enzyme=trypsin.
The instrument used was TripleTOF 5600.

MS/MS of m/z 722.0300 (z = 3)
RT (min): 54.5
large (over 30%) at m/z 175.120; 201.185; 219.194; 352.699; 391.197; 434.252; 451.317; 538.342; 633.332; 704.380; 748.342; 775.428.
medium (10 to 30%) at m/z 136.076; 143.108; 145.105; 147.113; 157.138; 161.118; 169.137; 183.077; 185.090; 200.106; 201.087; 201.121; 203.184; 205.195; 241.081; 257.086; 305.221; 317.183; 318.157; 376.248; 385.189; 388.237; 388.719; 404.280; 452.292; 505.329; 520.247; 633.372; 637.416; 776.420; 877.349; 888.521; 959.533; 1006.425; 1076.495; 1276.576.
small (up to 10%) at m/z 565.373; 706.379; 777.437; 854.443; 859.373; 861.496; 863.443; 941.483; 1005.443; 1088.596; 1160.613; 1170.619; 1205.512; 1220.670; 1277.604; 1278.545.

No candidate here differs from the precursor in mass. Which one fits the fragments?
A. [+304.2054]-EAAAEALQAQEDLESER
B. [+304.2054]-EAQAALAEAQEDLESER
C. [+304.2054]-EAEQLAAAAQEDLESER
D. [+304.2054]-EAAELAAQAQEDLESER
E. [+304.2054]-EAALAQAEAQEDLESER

Choice B, [+304.2054]-EAQAALAEAQEDLESER.

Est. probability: 0.99
Peaks accounted for: 175.120 y1, 183.077 int AE-H2O, 201.087 int AE, 391.197 y3, 434.252 b1, 633.332 y5, 704.380 b4, 748.342 y6, 775.428 b5, 859.373 y7-H2O, 888.521 b6, 959.533 b7, 1005.443 y8, 1076.495 y9, 1088.596 b8, 1205.512 y10, 1276.576 y11